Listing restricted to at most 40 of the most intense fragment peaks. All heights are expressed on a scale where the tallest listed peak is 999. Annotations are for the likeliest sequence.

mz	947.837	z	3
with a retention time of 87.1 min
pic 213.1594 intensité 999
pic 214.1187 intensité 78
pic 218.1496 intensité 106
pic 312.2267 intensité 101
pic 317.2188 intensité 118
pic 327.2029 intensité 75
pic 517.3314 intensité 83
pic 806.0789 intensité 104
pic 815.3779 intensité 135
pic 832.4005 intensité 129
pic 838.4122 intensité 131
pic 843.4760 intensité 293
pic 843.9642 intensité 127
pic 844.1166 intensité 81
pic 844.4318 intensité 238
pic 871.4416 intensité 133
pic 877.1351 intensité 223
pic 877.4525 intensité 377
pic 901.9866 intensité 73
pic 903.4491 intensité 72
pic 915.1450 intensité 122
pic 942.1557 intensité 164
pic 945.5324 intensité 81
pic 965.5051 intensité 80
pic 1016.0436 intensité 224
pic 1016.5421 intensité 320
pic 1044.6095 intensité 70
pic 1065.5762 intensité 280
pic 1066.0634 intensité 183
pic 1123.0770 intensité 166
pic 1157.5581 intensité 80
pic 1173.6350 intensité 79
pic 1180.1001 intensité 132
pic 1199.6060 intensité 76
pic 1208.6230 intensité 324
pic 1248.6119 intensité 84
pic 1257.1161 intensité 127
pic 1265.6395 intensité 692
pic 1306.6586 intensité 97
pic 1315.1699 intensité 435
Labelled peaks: 213.1594 b2; 214.1187 int. VN; 218.1496 y2; 312.2267 b3; 317.2188 y3; 327.2029 int. LVN; 517.3314 y5; 843.4760 y15^2; 942.1557 prec-NH3^3; 945.5324 y9; 965.5051 y17^2; 1016.0436 y18^2; 1016.5421 y18^2 iso1; 1044.6095 y10; 1065.5762 y19^2; 1123.0770 y20^2; 1173.6350 y11; 1180.1001 y21^2; 1199.6060 y22-H2O^2; 1208.6230 y22^2; 1257.1161 y23-NH3^2; 1265.6395 y23^2; 1306.6586 y24-NH3^2; 1315.1699 y24^2
Proposed peptide: VLVNGNDVTEDIRKDEVSNQVSIVAK [0.99]
Calculated monoisotopic mass: 2840.4880 Da | Source protein: Cytidylate kinase (cmk, A0ABM5LY80) | Organism: Bacillus atrophaeus | Residues whose order the peaks leave open: V1-L2, E10-D11, I12-D15, S18-V21, S22-I23, A25-K26

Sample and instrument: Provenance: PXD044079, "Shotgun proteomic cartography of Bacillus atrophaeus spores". The sample was prepared from Bacillus atrophaeus ATCC 9372. Sample conditions: strain: ATCC 9372; material: spores; extract: SDS-PAGE single band, trypsin digest. Digestion protease: trypsin. The peptides were measured on Q Exactive HF.